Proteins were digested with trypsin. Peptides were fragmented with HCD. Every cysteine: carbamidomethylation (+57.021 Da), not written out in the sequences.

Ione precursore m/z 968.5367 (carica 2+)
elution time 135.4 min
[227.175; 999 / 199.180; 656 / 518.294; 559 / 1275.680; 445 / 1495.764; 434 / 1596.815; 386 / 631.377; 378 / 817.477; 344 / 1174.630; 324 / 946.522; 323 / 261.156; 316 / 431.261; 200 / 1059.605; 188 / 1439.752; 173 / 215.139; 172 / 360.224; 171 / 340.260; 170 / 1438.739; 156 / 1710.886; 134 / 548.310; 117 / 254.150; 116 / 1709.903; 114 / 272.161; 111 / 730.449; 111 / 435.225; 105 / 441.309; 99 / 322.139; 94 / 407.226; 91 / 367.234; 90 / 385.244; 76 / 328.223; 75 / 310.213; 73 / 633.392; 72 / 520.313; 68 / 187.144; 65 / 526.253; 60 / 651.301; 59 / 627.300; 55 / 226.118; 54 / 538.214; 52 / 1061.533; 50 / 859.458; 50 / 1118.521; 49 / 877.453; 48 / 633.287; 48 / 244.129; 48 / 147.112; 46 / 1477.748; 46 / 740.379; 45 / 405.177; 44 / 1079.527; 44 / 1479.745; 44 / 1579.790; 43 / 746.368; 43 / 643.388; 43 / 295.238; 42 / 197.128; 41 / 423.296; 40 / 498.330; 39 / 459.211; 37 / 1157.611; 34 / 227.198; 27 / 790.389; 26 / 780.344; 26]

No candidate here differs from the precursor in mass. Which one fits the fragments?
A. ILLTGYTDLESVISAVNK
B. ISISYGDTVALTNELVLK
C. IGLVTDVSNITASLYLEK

A: ILLTGYTDLESVISAVNK. b and y ions with a match: 20 for A, 1 for B and 1 for C.

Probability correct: 99%
Labelled peaks: y(1)+ at 147.11 | LT-CO internal at 187.14 | LT-H2O internal at 197.13 | a(2)+ at 199.18 | LT internal at 215.14 | b(2)+ at 227.18 | y(2)-NH3+ at 244.13 | LTG-H2O internal at 254.15 | y(2)+ at 261.16 | LTG internal at 272.16 | LLT-H2O internal at 310.21 | TGY internal at 322.14 | LLT internal at 328.22 | b(3)+ at 340.26 | y(3)+ at 360.22 | LLTG internal at 385.24 | b(4)-H2O+ at 423.30 | y(4)+ at 431.26 | LTGY internal at 435.23 | b(4)+ at 441.31 | TDLE internal at 459.21 | b(5)+ at 498.33 | y(5)+ at 518.29 | y(6)+ at 631.38 | b(6)-H2O+ at 643.39 | y(7)+ at 730.45 | y(15)-NH3++ at 790.39 | y(8)+ at 817.48 | b(8)-H2O+ at 859.46 | y(9)+ at 946.52 | y(10)+ at 1059.61 | y(11)-NH3+ at 1157.61 | y(11)+ at 1174.63 | y(12)+ at 1275.68 | y(13)+ at 1438.74 | y(13)+ 13C at 1439.75 | y(14)-H2O+ at 1477.75 | y(14)+ at 1495.76 | y(15)-NH3+ at 1579.79 | y(15)+ at 1596.82 | y(16)+ at 1709.90